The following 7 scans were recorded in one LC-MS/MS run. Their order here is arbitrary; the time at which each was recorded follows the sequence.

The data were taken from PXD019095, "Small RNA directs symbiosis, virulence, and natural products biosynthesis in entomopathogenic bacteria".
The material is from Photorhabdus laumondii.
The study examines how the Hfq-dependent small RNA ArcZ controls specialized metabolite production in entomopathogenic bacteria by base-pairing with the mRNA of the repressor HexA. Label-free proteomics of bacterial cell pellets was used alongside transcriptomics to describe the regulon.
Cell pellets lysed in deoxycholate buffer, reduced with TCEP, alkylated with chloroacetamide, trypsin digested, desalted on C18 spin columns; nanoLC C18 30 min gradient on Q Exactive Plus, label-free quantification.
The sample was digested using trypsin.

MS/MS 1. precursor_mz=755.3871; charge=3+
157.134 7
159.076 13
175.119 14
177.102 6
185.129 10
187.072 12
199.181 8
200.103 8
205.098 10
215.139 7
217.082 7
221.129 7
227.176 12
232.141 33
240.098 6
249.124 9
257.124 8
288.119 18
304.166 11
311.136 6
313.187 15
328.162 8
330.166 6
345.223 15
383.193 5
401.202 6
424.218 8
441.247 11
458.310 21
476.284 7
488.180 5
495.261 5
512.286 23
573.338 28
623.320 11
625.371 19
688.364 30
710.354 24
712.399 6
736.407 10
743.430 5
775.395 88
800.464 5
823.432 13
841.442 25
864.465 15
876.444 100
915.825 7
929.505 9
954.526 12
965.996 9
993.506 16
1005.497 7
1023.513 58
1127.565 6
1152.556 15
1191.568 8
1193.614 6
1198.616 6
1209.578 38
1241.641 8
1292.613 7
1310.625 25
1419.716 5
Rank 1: LAQQALSEITGEFTSDDLLGR
Confidence in the match: 0.99
Could also be: none in contention
Ions assigned: 157.134 = a2, 159.076 = TG internal, 175.119 = y1, 185.129 = b2, 187.072 = GE internal, 199.181 = LL-CO internal, 200.103 = AQ internal, 215.139 = IT internal, 217.082 = SE internal, 221.129 = FT-CO internal, 227.176 = LL internal, 232.141 = y2, 249.124 = FT internal, 257.124 = QQ internal, 288.119 = TGE internal, 313.187 = b3, 328.162 = AQQ internal, 330.166 = LSE internal, 345.223 = y3, 401.202 = ALSE internal, 424.218 = b4-NH3, 441.247 = b4, 458.310 = y4, 495.261 = b5-NH3, 512.286 = b5, 573.338 = y5, 625.371 = b6, 688.364 = y6, 712.399 = b7, 775.395 = y7, 823.432 = b8-H2O, 841.442 = b8, 876.444 = y8, 954.526 = b9, 1005.497 = y9-H2O, 1023.513 = y9, 1152.556 = y10, 1191.568 = y11-H2O, 1209.578 = y11, 1241.641 = b12, 1292.613 = y12-H2O, 1310.625 = y12
Retention time: 69.6 min

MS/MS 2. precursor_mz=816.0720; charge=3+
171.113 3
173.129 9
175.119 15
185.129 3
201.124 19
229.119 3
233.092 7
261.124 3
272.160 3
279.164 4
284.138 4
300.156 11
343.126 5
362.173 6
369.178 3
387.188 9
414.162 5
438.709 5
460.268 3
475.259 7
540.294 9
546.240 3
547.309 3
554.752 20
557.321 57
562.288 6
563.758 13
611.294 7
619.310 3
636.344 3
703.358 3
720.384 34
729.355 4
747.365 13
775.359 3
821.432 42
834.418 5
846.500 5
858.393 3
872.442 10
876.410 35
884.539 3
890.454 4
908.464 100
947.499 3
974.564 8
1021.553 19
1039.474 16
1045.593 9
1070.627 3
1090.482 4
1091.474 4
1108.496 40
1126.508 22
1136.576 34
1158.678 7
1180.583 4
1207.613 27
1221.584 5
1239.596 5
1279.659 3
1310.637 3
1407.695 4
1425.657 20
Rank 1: TPYLSGQEYSIADISTYPWVR
Confidence in the match: 0.98
Could also be: none in contention
Ions assigned: 171.113 = a2, 173.129 = LS-CO internal, 175.119 = y1, 185.129 = IA internal, 201.124 = LS internal, 229.119 = DI internal, 261.124 = PY internal, 272.160 = SIA internal, 279.164 = y4²⁺, 284.138 = PW internal, 300.156 = IAD internal, 362.173 = b3, 387.188 = SIAD internal, 460.268 = y3, 475.259 = b4, 540.294 = y4-NH3, 557.321 = y4, 562.288 = b5, 619.310 = b6, 703.358 = y5-NH3, 720.384 = y5, 729.355 = b7-H2O, 747.365 = b7, 821.432 = y6, 858.393 = b8-H2O, 876.410 = b8, 890.454 = y7-H2O, 908.464 = y7, 1021.553 = y8, 1039.474 = b9, 1108.496 = b10-H2O, 1126.508 = b10, 1136.576 = y9, 1207.613 = y10, 1221.584 = b11-H2O, 1239.596 = b11, 1310.637 = b12, 1425.657 = b13
Retention time: 68.3 min

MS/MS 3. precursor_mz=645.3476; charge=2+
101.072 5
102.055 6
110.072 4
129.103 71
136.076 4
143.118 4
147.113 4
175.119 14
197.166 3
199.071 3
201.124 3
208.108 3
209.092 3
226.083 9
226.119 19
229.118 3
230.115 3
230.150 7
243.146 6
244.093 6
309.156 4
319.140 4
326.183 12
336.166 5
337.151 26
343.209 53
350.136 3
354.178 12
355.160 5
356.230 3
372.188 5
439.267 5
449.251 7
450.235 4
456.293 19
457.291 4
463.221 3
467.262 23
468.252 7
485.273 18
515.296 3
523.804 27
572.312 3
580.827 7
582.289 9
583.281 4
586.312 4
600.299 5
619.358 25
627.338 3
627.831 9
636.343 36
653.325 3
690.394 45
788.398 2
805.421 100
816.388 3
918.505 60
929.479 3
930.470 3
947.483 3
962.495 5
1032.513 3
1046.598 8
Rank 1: ENKLDAYIPAR
Confidence in the match: 0.99
Could also be: none in contention
Ions assigned: 102.055 = a1, 136.076 = immonium Y, 175.119 = y1, 201.124 = LD-CO internal, 226.083 = b2-H2O, 229.118 = LD internal, 243.146 = NK internal, 244.093 = b2, 326.183 = y3-NH3, 343.209 = y3, 350.136 = DAY internal, 354.178 = b3-H2O, 355.160 = b3-NH3, 356.230 = NKL internal, 372.188 = b3, 439.267 = y4-NH3, 456.293 = y4, 457.291 = y4+i, 463.221 = LDAY internal, 467.262 = b4-H2O, 485.273 = b4, 515.296 = y9-NH3²⁺, 523.804 = y9²⁺, 572.312 = y10-NH3²⁺, 580.827 = y10²⁺, 582.289 = b5-H2O, 600.299 = b5, 619.358 = y5, 636.343 = precursor-H2O²⁺, 653.325 = b6-H2O, 690.394 = y6, 788.398 = y7-NH3, 805.421 = y7, 816.388 = b7-H2O, 918.505 = y8, 929.479 = b8-H2O, 930.470 = b8-H2O+i, 947.483 = b8, 1046.598 = y9
Retention time: 29.1 min

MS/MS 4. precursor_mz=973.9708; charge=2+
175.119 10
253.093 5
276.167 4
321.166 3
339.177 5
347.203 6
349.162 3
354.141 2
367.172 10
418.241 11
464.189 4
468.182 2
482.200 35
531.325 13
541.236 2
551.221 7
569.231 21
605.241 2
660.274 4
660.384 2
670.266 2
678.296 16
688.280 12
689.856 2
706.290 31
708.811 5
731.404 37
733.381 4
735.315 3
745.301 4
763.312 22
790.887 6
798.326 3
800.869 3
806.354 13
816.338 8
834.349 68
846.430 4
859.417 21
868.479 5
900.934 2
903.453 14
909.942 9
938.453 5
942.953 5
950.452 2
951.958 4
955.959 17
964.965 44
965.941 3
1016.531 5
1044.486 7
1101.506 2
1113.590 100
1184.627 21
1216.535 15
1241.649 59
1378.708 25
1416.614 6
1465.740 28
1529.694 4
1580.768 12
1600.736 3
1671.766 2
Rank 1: AGTHDSHGAPLGDAEIAATR
Confidence in the match: 0.99
Could also be: none in contention
Ions assigned: 175.119 = y1, 253.093 = HD internal, 276.167 = y2, 339.177 = a4, 347.203 = y3, 349.162 = b4-H2O, 354.141 = THD internal, 367.172 = b4, 418.241 = y4, 464.189 = b5-H2O, 482.200 = b5, 531.325 = y5, 541.236 = a6, 551.221 = b6-H2O, 569.231 = b6, 678.296 = a7, 688.280 = b7-H2O, 689.856 = y14²⁺, 706.290 = b7, 708.811 = b15²⁺, 731.404 = y7, 735.315 = a8, 745.301 = b8-H2O, 763.312 = b8, 790.887 = y16²⁺, 800.869 = b17²⁺, 806.354 = a9, 816.338 = b9-H2O, 834.349 = b9, 846.430 = y8, 859.417 = y17²⁺, 900.934 = y18-H2O²⁺, 903.453 = y9, 909.942 = y18²⁺, 938.453 = y19²⁺, 964.965 = precursor-H2O²⁺, 1016.531 = y10, 1044.486 = b11, 1101.506 = b12, 1113.590 = y11, 1184.627 = y12, 1216.535 = b13, 1241.649 = y13, 1378.708 = y14, 1416.614 = b15, 1465.740 = y15, 1529.694 = b16, 1580.768 = y16, 1600.736 = b17, 1671.766 = b18
Retention time: 21.5 min

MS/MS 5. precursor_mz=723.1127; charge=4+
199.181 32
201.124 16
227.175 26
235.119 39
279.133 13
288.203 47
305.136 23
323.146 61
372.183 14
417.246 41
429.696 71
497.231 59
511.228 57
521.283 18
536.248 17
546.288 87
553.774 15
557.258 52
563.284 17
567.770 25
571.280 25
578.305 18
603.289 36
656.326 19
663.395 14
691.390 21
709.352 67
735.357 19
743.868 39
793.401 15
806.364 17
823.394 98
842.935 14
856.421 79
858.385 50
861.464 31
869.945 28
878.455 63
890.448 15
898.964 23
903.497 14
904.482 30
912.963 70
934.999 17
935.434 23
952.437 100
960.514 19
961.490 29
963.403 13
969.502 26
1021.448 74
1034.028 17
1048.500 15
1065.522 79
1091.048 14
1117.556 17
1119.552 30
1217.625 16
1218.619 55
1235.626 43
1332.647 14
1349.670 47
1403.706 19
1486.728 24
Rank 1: NAHPHVSDYIAVVHNGIIENYEELR
Confidence in the match: 0.99
Could also be: none in contention
Ions assigned: 199.181 = II-CO internal, 227.175 = II internal, 235.119 = HP internal, 279.133 = b5²⁺, 288.203 = y2, 305.136 = b3-H2O, 323.146 = b3, 372.183 = b7²⁺, 417.246 = y3, 429.696 = b8²⁺, 511.228 = b9²⁺, 536.248 = PHVSD internal, 546.288 = y4, 557.258 = b5, 567.770 = b10²⁺, 571.280 = b16³⁺, 603.289 = b11²⁺, 656.326 = b6, 709.352 = y5, 735.357 = y12-NH3²⁺, 743.868 = y12²⁺, 793.401 = y13²⁺, 806.364 = y6-NH3, 823.394 = y6, 842.935 = y14²⁺, 856.421 = b16²⁺, 858.385 = b8, 869.945 = y15-NH3²⁺, 878.455 = y15²⁺, 912.963 = b17²⁺, 934.999 = y16²⁺, 952.437 = y7, 969.502 = b18²⁺, 1021.448 = b9, 1034.028 = b19²⁺, 1048.500 = y8-NH3, 1065.522 = y8, 1091.048 = b20²⁺, 1117.556 = y19²⁺, 1217.625 = y10-H2O, 1235.626 = y10, 1332.647 = y11-NH3, 1349.670 = y11, 1403.706 = b13, 1486.728 = y12
Retention time: 53.1 min

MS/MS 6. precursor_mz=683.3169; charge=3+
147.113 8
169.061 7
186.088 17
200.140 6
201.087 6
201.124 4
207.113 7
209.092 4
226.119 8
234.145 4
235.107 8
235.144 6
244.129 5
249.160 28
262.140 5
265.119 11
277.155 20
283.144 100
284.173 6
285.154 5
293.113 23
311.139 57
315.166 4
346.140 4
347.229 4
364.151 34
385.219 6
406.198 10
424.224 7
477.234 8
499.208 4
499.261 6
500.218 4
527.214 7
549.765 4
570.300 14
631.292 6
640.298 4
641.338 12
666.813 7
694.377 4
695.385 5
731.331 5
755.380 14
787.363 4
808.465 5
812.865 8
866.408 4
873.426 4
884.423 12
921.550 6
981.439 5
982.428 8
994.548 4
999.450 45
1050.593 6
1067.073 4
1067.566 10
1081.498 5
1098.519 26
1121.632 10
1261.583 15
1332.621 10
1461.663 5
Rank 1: FYIYEAYVDENAANTHK
Confidence in the match: 0.99
Could also be: none in contention
Ions assigned: 147.113 = y1, 186.088 = NA internal, 201.087 = EA internal, 207.113 = AY-CO internal, 235.107 = AY internal, 249.160 = YI-CO internal, 265.119 = YE-CO internal, 277.155 = YI internal, 283.144 = a2, 284.173 = y2, 293.113 = YE internal, 311.139 = b2, 346.140 = YEA-H2O internal, 364.151 = YEA internal, 385.219 = y3, 406.198 = IYE internal, 424.224 = b3, 477.234 = IYEA internal, 499.261 = y4, 527.214 = YEAY internal, 549.765 = y10²⁺, 570.300 = y5, 631.292 = y11²⁺, 641.338 = y6, 666.813 = y12²⁺, 731.331 = y13²⁺, 755.380 = y7, 787.363 = b6, 812.865 = y14²⁺, 866.408 = y8-H2O, 884.423 = y8, 981.439 = y9-H2O, 982.428 = y9-NH3, 999.450 = y9, 1081.498 = y10-NH3, 1098.519 = y10, 1261.583 = y11, 1332.621 = y12, 1461.663 = y13
Retention time: 43.0 min

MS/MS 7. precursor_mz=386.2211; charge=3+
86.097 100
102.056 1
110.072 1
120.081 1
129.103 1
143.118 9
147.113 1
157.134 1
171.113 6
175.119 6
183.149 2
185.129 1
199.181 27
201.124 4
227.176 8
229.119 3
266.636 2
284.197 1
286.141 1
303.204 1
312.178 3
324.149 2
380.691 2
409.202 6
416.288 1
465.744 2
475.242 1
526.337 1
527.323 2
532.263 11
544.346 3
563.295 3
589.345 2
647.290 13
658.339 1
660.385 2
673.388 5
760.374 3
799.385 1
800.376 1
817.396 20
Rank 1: ILIGLDGYHR
Confidence in the match: 0.99
Could also be: none in contention
Ions assigned: 86.097 = immonium L/I, 110.072 = immonium H, 143.118 = IG-CO internal, 171.113 = IG internal, 175.119 = y1, 199.181 = a2, 201.124 = LD-CO internal, 227.176 = b2, 229.119 = LD internal, 266.636 = y4²⁺, 284.197 = LIG internal, 286.141 = GLD internal, 312.178 = y2, 324.149 = y5²⁺, 380.691 = y6²⁺, 409.202 = y7²⁺, 465.744 = y8²⁺, 475.242 = y3, 532.263 = y4, 647.290 = y5, 760.374 = y6, 799.385 = y7-H2O, 800.376 = y7-NH3, 817.396 = y7
Retention time: 36.1 min